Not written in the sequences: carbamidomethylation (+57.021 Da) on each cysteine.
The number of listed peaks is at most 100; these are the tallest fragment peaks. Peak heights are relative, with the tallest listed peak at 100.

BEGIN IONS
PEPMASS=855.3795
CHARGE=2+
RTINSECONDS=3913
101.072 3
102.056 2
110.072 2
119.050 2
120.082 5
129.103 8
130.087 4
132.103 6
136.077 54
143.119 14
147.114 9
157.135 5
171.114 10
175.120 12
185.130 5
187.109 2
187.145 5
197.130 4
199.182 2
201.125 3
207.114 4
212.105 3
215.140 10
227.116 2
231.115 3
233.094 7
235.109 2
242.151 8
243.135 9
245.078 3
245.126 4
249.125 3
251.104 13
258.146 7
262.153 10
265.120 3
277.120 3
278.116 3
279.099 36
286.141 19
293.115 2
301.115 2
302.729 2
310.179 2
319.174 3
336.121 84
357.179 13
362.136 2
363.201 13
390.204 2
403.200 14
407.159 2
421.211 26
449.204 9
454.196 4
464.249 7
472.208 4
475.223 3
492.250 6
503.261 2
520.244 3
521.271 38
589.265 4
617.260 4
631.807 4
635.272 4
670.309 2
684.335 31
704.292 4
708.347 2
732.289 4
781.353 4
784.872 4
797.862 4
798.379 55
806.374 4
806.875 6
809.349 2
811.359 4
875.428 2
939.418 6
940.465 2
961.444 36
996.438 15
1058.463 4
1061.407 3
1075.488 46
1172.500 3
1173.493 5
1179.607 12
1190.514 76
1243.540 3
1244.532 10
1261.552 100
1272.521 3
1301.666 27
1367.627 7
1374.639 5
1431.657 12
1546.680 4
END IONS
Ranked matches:
  YDGLADNYNYGTTSR [confident, 99%]
Error: +6.8 ppm
Backbone bonds with an ion: 14 of 14
Source protein: Plakophilin-1 (PKP1, Q13835)
Measured neutral mass: 1708.744 Da
Residues whose order the peaks leave open: none
Identified fragments: 136.08 Y immonium; 143.12 internal GL-CO; 157.14 internal LA-CO; 171.11 internal GL; 175.12 y1; 185.13 internal LA; 242.15 internal GLA; 245.13 y2-NH3; 251.10 a2; 262.15 y2; 278.12 internal NY; 279.10 b2; 286.14 internal DGL; 301.12 internal ADN; 336.12 b3; 357.18 internal DGLA; 363.20 y3; 421.21 a4; 449.20 b4; 464.25 y4; 492.25 a5; 503.26 y5-H2O; 520.24 b5; 521.27 y5; 617.26 b6-H2O; 635.27 b6; 684.34 y6; 732.29 b7-NH3; 781.35 y7-NH3; 798.38 y7; 961.44 y8; 1058.46 y9-NH3; 1075.49 y9; 1172.50 y10-H2O; 1173.49 y10-NH3; 1190.51 y10; 1243.54 y11-H2O; 1244.53 y11-NH3; 1261.55 y11; 1374.64 y12; 1431.66 y13; 1546.68 y14

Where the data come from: Sampled organism(s): Homo sapiens. Sample details: material: saliva; clinical group: healthy; fraction: 1. Frag. method: HCD.